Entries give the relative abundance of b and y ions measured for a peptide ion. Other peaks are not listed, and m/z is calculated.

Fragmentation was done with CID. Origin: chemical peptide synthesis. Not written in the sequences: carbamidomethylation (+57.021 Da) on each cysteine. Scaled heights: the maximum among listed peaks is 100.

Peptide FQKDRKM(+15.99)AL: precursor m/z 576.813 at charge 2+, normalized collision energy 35
203.1390:4 y2
276.1343:51 b2
350.1744:13 y3
375.2024:1 y6++
402.2298:3 b6++
404.2292:8 b3
439.2498:47 y7++
475.7475:37 b7++
478.2694:7 y4
503.2791:31 y8++
511.2660:100 b8++
519.2562:77 b4
634.3705:76 y5
675.3573:15 b5
749.3975:63 y6
803.4523:35 b6
877.4924:99 y7
950.4877:2 b7
1005.5510:1 y8

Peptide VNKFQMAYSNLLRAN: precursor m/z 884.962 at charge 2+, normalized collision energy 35
342.2136:4 b3
360.1990:5 y3
410.2127:2 b7++
473.2831:6 y4
489.2820:12 b4
491.7444:2 b8++
511.2749:2 y9++
535.2604:1 b9++
586.3671:7 y5
592.2819:1 b10++
617.3406:7 b5
700.4100:17 y6
705.3659:4 b12++
714.3586:3 y12++
748.3810:14 b6
778.4061:34 y13++
783.4165:47 b13++
787.4421:32 y7
818.9351:100 b14++
819.4182:100 b7
835.4276:17 y14++

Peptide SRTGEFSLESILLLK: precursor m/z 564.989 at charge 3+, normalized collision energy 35
173.0977:2 b3++
187.1441:1 y3++
201.6084:2 b4++
244.1404:2 b2
260.1969:23 y2
266.1297:1 b5++
300.2282:1 y5++
339.6639:6 b6++
343.7442:3 y6++
345.1881:1 b3
373.2809:50 y3
383.1799:21 b7++
402.2096:1 b4
408.2655:8 y7++
439.7220:83 b8++
464.8075:33 y8++
486.3650:46 y4
504.2433:74 b9++
508.3235:15 y9++
531.2521:10 b5
547.7593:28 b10++
581.8577:5 y10++
599.4490:29 y5
604.3013:24 b11++
646.3790:1 y11++
660.8433:33 b12++
678.3206:18 b6
686.4811:96 y6
717.3854:59 b13++
725.4136:3 y13++
765.3526:73 b7
773.9274:60 b14++
803.4642:1 y14++
815.5237:100 y7
878.4366:15 b8
928.6077:12 y8
1007.4792:2 b9
1015.6398:9 y9
1094.5112:1 b10
1162.7081:1 y10
1207.5953:1 b11
1320.6794:1 b12
1433.7634:1 b13

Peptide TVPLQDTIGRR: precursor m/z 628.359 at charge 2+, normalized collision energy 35
175.1190:1 y1
201.1234:1 b2
298.1761:1 b3
301.6903:4 y5++
331.2201:1 y2
359.2037:1 y6++
388.2415:2 y3
411.2602:1 b4
423.2330:2 y7++
479.7751:1 y8++
501.3256:2 y4
528.3015:100 y9++
539.3188:1 b5
541.3036:4 b10++
577.8356:4 y10++
602.3733:40 y5
654.3457:3 b6
717.4002:3 y6
755.3934:1 b7
845.4588:1 y7
868.4775:1 b8
925.4989:1 b9
958.5428:1 y8
1055.5956:5 y9
1081.6000:8 b10
1154.6641:1 y10

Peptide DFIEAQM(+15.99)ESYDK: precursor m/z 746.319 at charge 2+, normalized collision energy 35
262.1397:6 y2
263.1026:25 b2
376.1867:22 b3
394.6602:1 y6++
425.2031:17 y3
494.2080:2 y8++
505.2293:20 b4
512.2351:27 y4
558.7293:7 y9++
576.2664:22 b5
615.2714:75 y10++
641.2777:19 y5
688.8055:5 y11++
704.3250:12 b6
788.3131:28 y6
851.3604:15 b7
916.3717:46 y7
980.4030:19 b8
987.4088:74 y8
1067.4351:14 b9
1116.4514:100 y9
1229.5354:10 y10
1230.4983:14 b10
1345.5253:13 b11

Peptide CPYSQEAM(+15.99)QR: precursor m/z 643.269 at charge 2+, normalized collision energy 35
258.0907:10 b2
303.1775:10 y2
325.6500:1 y5++
389.6793:6 y6++
421.1540:65 b3
433.1953:7 y7++
450.2129:32 y3
508.1860:22 b4
514.7269:40 y8++
521.2501:58 y4
563.2533:30 y9++
636.2446:9 b5
650.2927:39 y5
765.2872:18 b6
778.3512:56 y6
836.3243:10 b7
865.3832:100 y7
983.3597:6 b8
1028.4465:43 y8
1111.4183:4 b9
1125.4994:2 y9

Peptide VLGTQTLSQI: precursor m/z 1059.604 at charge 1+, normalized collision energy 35
347.1925:1 y3
371.2289:1 b4
460.2766:1 y4
499.2875:8 b5
561.3243:10 y5
600.3351:13 b6
689.3828:8 y6
713.4192:52 b7
790.4305:4 y7
800.4512:18 b8
847.4520:20 y8
928.5098:100 b9
960.5360:3 y9

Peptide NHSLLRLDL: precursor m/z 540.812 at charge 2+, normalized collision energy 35
247.1288:2 y2
252.1091:51 b2
283.1583:1 b5++
315.2027:1 y5++
339.1411:7 b3
360.2129:2 y3
361.2088:6 b6++
371.7447:1 y6++
415.2607:1 y7++
417.7509:10 b7++
452.2252:5 b4
475.2643:50 b8++
483.7902:21 y8++
516.3140:12 y4
565.3093:4 b5
629.3981:23 y5
721.4104:4 b6
742.4822:40 y6
829.5142:100 y7
834.4944:1 b7
949.5214:1 b8
966.5731:1 y8

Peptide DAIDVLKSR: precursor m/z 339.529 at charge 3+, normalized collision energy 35
175.1190:1 y1
187.0713:15 b2
195.6266:1 y3++
252.1686:1 y4++
262.1510:2 y2
300.1554:1 b3
301.7029:6 y5++
359.2163:42 y6++
378.2185:1 b7++
390.2459:1 y3
415.1823:9 b4
415.7584:100 y7++
421.7346:1 b8++
451.2769:8 y8++
503.3300:1 y4
514.2507:1 b5
602.3984:1 y5
717.4254:1 y6

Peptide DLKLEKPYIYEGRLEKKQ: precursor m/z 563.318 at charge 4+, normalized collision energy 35
178.1078:1 y4+++
179.1103:1 b3++
202.1368:1 y3++
229.1183:2 b2
243.1498:1 b6+++
267.8362:1 y6+++
275.1714:2 y2
275.5007:2 b7+++
286.8434:1 y7+++
300.1736:1 b5++
323.2001:1 y5++
357.2133:4 b3
364.2211:1 b6++
367.5499:1 b9+++
384.2120:1 y9+++
401.2507:1 y6++
403.2664:3 y3
412.7475:1 b7++
421.9043:1 b10+++
421.9067:1 y10+++
429.7614:37 y7++
464.9185:1 b11+++
470.2973:6 b4
476.2611:1 y11+++
483.9257:1 b12+++
494.2791:4 b8++
494.2827:4 y8++
508.6121:38 y12+++
532.3090:1 y4
535.9594:5 b13+++
551.3104:12 y13+++
573.6541:1 b14+++
575.8144:10 y9++
594.3246:5 y14+++
599.3399:8 b5
616.6682:4 b15+++
632.3528:100 b10++
632.3564:100 y10++
645.3930:2 y5
659.3666:4 b16+++
696.8741:10 b11++
712.4123:3 y17+++
713.8881:14 y11++
725.3848:1 b12++
727.4349:6 b6
762.4145:37 y12++
801.4941:1 y6
803.4354:1 b13++
824.4876:1 b7
826.4620:2 y13++
858.5156:1 y7
859.9774:1 b14++
890.9832:1 y14++
924.4987:1 b15++
947.5253:2 y15++
987.5510:1 b8
987.5582:1 y8
988.5462:5 b16++
1052.5938:1 b17++
1100.6350:1 b9
1150.6215:1 y9
1263.6984:1 b10
1263.7056:1 y10
1523.8217:1 y12

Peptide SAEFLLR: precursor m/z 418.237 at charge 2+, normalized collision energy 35
159.0764:35 b2
175.1190:13 y1
274.6814:1 y4++
288.1190:46 b3
288.2030:46 y2
339.2027:15 y5++
374.7213:3 y6++
401.2871:25 y3
435.1874:10 b4
548.2715:74 b5
548.3555:74 y4
661.3555:7 b6
677.3981:100 y5
748.4352:2 y6

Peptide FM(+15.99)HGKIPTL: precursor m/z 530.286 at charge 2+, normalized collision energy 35
233.1496:7 y2
245.0994:1 b4++
286.1943:1 y5++
295.1111:22 b2
309.1469:2 b5++
330.2024:58 y3
365.6889:1 b6++
383.2345:100 y7++
414.2153:19 b7++
432.1700:12 b3
443.2864:12 y4
456.7522:14 y8++
464.7391:49 b8++
489.1915:25 b4
571.3813:4 y5
617.2864:13 b5
628.4028:28 y6
730.3705:54 b6
765.4617:79 y7
827.4233:1 b7
912.4971:1 y8
928.4709:2 b8

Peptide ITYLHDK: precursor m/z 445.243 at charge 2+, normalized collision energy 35
147.1128:2 y1
215.1390:21 b2
262.1397:5 y2
338.1767:7 y5++
372.1898:1 b6++
378.2024:2 b3
388.7005:12 y6++
399.1987:8 y3
491.2864:1 b4
512.2827:13 y4
628.3453:6 b5
675.3461:100 y5
743.3723:7 b6
776.3937:31 y6